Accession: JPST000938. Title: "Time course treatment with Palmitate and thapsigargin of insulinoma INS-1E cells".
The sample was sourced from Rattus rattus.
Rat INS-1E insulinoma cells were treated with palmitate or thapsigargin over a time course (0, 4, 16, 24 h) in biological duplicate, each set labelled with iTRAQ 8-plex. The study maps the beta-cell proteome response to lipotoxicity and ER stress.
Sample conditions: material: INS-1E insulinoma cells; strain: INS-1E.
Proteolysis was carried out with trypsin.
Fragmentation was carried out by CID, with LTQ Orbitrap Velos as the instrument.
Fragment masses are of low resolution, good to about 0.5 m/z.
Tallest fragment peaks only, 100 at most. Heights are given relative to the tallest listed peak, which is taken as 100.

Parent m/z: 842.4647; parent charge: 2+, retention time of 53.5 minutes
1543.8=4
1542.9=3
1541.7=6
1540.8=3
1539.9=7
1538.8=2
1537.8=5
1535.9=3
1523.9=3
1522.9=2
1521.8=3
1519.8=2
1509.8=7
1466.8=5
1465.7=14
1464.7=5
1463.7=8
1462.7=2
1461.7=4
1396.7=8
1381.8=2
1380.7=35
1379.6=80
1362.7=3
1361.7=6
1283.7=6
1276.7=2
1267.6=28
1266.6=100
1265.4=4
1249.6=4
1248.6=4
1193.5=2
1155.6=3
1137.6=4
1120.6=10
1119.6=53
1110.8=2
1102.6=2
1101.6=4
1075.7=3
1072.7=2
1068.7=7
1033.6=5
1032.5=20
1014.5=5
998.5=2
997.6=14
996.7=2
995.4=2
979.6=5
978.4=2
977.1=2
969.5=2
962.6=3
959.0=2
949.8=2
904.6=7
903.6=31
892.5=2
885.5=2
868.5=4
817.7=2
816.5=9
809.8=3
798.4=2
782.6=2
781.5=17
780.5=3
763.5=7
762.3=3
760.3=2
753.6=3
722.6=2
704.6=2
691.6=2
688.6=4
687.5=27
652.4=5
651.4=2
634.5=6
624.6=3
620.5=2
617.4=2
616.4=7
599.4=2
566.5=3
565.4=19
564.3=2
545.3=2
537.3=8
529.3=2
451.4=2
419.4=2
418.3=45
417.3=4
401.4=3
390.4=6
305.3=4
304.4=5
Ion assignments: 401.4: y3 +ILR; 529.3: y4 +Q; 616.4: y5 +S; 687.5: y6 +A; 816.5: y7 +E; 903.6: y8 +S; 1032.5: y9 +E; 1119.6: y10 +S; 1266.6: y11 +F; 418.3: b1 +(+304.21)-L; 565.4: b2 +F; 652.4: b3 +S; 781.5: b4 +E; 868.5: b5 +S; 997.6: b6 +E; 1068.7: b7 +A; 1155.6: b8 +S; 1283.7: b9 +Q; 1396.7: b10 +I; 1509.8: b11 +L; 885.5: y8-H2O; 1014.5: y9-H2O; 1101.6: y10-H2O; 1248.6: y11-H2O; 634.5: b3-H2O; 763.5: b4-H2O; 979.6: b6-H2O; 1137.6: b8-H2O; 1379.6: b10-NH3; 390.4: a1; 537.3: a2; 419.4: b1+i; 566.5: b2+i; 617.4: y5+i; 688.6: y6+i; 782.6: b4+i; 817.7: y7+i; 904.6: y8+i; 998.5: b6+i; 1033.6: y9+i; 1120.6: y10+i; 1267.6: y11+i; 1380.7: b10-NH3+i
Candidate: (+304.21)-LFSESEASQILR (confident, 99%)
Formula: C67[13C]7H122N19[15N]O24
Calculated monoisotopic mass: 1682.9146 Da
Mass error: +0.1 ppm
Matched intensity: 78%
Bond coverage: 11 of 11
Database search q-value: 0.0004
Protein match: Ribosomal protein S6 kinase (Rps6ka4, D3ZSB7)
Observed mass: 1682.915 Da
Stretches of unproven order: none